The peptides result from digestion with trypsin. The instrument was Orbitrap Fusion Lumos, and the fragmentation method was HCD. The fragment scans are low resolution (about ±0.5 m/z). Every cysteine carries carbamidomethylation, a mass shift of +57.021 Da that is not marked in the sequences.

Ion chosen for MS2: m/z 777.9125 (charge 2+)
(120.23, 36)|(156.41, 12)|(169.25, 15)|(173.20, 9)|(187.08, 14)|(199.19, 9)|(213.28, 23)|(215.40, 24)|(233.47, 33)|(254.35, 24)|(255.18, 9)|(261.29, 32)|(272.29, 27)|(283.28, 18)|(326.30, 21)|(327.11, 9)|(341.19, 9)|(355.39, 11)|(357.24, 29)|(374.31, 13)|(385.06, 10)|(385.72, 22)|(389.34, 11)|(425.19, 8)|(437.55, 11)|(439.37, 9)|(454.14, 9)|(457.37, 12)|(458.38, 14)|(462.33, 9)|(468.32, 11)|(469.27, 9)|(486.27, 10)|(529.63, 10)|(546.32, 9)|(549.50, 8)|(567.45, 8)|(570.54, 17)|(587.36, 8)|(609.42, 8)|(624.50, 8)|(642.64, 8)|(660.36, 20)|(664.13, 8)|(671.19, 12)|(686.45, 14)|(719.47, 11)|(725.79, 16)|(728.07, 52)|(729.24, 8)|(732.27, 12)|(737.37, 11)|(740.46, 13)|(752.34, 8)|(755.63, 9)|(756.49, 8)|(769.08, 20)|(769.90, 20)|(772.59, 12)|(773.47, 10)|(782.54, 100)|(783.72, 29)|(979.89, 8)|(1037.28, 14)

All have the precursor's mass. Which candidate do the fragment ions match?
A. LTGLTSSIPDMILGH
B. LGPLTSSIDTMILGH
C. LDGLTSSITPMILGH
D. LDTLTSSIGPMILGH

A. The b and y ion matches total 14 for A, 8 for B, 8 for C and 7 for D.

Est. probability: 99%
Fragment annotation: 156.41 is y1 +H; 213.28 is y2 +G; 326.30 is y3 +L; 439.37 is y4 +I; 570.54 is y5 +M; 782.54 is y7 +PD; 671.19 is y13(2+); 215.40 is b2 +LT; 272.29 is b3 +G; 486.27 is b5 +LT; 660.36 is b7 +SS; 254.35 is b3-H2O; 468.32 is b5-H2O; 755.63 is b8-H2O; 458.38 is a5; 642.64 is y12(2+) or b7-H2O; 769.08 is p-H2O(2+); 783.72 is y7 iso1